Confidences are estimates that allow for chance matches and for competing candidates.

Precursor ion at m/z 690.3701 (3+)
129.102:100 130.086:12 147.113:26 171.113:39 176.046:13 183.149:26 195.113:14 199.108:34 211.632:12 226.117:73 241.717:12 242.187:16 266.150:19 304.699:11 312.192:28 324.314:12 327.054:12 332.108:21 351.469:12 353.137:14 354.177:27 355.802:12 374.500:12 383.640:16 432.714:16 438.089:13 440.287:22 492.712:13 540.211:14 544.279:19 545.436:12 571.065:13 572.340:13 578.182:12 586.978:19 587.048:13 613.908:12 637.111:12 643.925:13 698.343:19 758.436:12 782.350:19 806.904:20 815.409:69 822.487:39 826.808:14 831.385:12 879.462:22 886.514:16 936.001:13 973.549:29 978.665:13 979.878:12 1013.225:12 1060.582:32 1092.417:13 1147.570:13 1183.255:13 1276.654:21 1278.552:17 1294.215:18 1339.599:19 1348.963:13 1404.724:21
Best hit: TPIKPQQSESSASRPTLNK
Match probability: 99%
Molecular formula: C87H149N27O31 | Explained intensity: 42% | Bond coverage: 10 of 18 | Species: Homo sapiens | Residues the ladder does not order: T1-P2, P5-Q6, S8-E9, A12-R14, P15-N18
Labelled peaks:
* 147.113 = y(1)
* 572.340 = y(5)
* 886.514 = y(8)
* 973.549 = y(9)
* 1060.582 = y(10)
* 1276.654 = y(12)
* 1404.724 = y(13)
* 815.409 = y(15)(2+)
* 879.462 = y(16)(2+)
* 936.001 = y(17)(2+)
* 199.108 = b(2)
* 312.192 = b(3)
* 440.287 = b(4)
* 129.102 = y(1)-18
* 130.086 = y(1)-17
* 806.904 = y(15)-17(2+)
* 171.113 = a(2)
* 354.177 = internal PQQ

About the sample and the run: Organism of origin: Homo sapiens. Sample conditions: clinical group: histologically normal; time: fetal; material: heart; extract: basic reversed-phase peptide fractionation; method: basic reversed-phase fractionation, LTQ Orbitrap Elite; fraction: 12. Proteolysis: trypsin. MS2 fragmentation method: HCD.